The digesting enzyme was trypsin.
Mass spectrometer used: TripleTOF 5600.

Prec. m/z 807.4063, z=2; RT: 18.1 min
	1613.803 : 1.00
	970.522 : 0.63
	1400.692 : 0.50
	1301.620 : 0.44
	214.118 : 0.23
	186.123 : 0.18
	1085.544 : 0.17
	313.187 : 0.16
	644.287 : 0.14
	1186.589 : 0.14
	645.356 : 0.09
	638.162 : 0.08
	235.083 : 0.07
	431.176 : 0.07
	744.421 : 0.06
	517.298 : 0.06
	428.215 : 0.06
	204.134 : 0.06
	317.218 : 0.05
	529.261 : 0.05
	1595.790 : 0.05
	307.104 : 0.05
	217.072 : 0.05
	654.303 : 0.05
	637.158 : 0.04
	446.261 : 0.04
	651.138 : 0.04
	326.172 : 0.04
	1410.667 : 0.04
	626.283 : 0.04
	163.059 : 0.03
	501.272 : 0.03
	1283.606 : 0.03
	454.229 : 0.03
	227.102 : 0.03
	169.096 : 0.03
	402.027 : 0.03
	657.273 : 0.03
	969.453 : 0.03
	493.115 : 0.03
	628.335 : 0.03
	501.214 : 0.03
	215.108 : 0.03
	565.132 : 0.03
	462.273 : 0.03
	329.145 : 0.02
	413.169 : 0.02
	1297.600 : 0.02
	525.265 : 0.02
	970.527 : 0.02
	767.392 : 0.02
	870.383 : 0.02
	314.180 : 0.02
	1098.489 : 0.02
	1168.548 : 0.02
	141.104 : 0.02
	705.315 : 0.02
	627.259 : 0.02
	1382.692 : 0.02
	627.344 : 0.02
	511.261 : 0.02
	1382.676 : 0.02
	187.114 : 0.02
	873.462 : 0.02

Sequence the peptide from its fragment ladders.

The precursor's neutral mass is 1612.798 Da, given m/z 807.4063 and charge 2+.

Start at 19.018 (water plus a proton) and follow the y series from the C-terminus:
y2 204.134: +185.116 = perhaps G + K (order unknown)
y3 317.218: +113.084 = L/I
y4 446.261: +129.043 = E
y5 517.298: +71.037 = A
y6 645.356: +128.058 = Q
y7 744.421: +99.065 = V
y8 873.462: +129.041 = E
y9 970.522: +97.060 = P
y10 1085.544: +115.022 = D
y11 1186.589: +101.045 = T
y12 1301.620: +115.031 = D
y13 1400.692: +99.072 = V
From the end of the y ladder to the whole peptide (MH+): 213.11 = perhaps G + R, or N + V (order unknown)

b series, N-terminal residue first, counted from a proton (1.007):
b2 214.118: +213.111 = perhaps G + R, or N + V (order unknown)
b3 313.187: +99.069 = V
b4 428.215: +115.028 = D
b5 529.261: +101.046 = T
b6 644.287: +115.026 = D
b8 870.383: +226.096 = perhaps E + P (order unknown)
b9 969.453: +99.070 = V
b11 1168.548: +199.095 = perhaps A + Q (order unknown)
b12 1297.600: +129.052 = E
b13 1410.667: +113.067 = L/I
Gap between the last b ion and the whole peptide (MH+, less water): 185.13 = perhaps G + K (order unknown)

These steps get as far as [213.111]VDTDPEVQAEL[185.116], leaving the gaps open. Read L as L or I.

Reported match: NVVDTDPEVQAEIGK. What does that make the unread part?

Gap 213.111 -> NV (213.111)
Gap 185.116 -> GK (185.116)
Peptide mass: 1612.794 Da (calculated).

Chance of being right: 0.99
Fragment ions: 1613.803 precursor; 970.522 y9; 1400.692 y13; 1301.620 y12; 214.118 b2; 186.123 a2; 1085.544 y10; 313.187 b3; 644.287 b6; 1186.589 y11; 645.356 y6; 431.176 int. VDTD; 744.421 y7; 517.298 y5; 428.215 b4; 204.134 y2; 317.218 y3; 529.261 b5; 446.261 y4; 326.172 int. PEV; 1410.667 b13; 626.283 b6-18; 1283.606 y12-18; 454.229 int. PEVQ; 227.102 int. PE; 969.453 b9; 628.335 y6-17; 329.145 int. QAE; 1297.600 b12; 525.265 int. PEVQA; 870.383 b8; 1168.548 b11; 627.259 b6-17; 627.344 y6-18; 1382.676 y13-18; 873.462 y8